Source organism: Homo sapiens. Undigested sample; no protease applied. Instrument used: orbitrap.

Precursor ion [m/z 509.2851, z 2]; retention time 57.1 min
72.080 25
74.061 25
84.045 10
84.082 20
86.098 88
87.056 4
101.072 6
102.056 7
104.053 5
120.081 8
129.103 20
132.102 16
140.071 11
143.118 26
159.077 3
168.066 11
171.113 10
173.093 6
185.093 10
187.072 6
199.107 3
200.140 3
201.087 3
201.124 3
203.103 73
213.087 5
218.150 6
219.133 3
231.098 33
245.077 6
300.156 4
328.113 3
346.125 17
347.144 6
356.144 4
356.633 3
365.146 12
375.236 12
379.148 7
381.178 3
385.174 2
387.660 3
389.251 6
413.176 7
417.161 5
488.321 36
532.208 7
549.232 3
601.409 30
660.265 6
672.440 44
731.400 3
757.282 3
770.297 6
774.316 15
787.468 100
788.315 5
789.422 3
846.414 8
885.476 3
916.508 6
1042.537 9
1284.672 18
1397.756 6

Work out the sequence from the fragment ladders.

A neutral mass of 1016.556 Da follows from the precursor at m/z 509.2851 with charge 2+.

The y ions, taken from the C-terminus, build up from water plus a proton (19.018):
y2 219.133: +200.115 = maybe L/I + S, or T + V; order not shown
y3 375.236: +156.103 = R
y4 488.321: +113.085 = L/I
y5 601.409: +113.088 = L/I
y6 672.440: +71.031 = A
y7 787.468: +115.028 = D
y8 916.508: +129.040 = E
Step from the final y ion to the whole peptide (MH+): 101.05 = T

b ions read from the N-terminal end; the starting point is a proton (1.007):
b2 231.098: +230.091 = maybe E + T, or M + V; order not shown
b3 346.125: +115.027 = D
b4 417.161: +71.036 = A

Together the steps give TEDALLR[200.115], with each open stretch written as its mass. L is written for L/I.

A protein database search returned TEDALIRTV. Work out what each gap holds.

TV weighs 200.116, for the gap of 200.115.
Its calculated mass is 1016.550 Da, and the precursor gives 1016.556.

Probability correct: 99%
Annotation:
| m/z | ion |
|---|---|
| 72.08 | immonium V |
| 74.06 | a1 |
| 84.05 | immonium E-H2O |
| 86.10 | immonium L/I |
| 102.06 | immonium E |
| 159.08 | internal-DA-CO |
| 187.07 | internal-DA |
| 201.12 | y2-H2O |
| 203.10 | a2 |
| 213.09 | b2-H2O |
| 219.13 | y2 |
| 231.10 | b2 |
| 245.08 | internal-ED |
| 300.16 | internal-DAL |
| 328.11 | b3-H2O |
| 346.13 | b3 |
| 375.24 | y3 |
| 417.16 | b4 |
| 488.32 | y4 |
| 601.41 | y5 |
| 672.44 | y6 |
| 787.47 | y7 |
| 916.51 | y8 |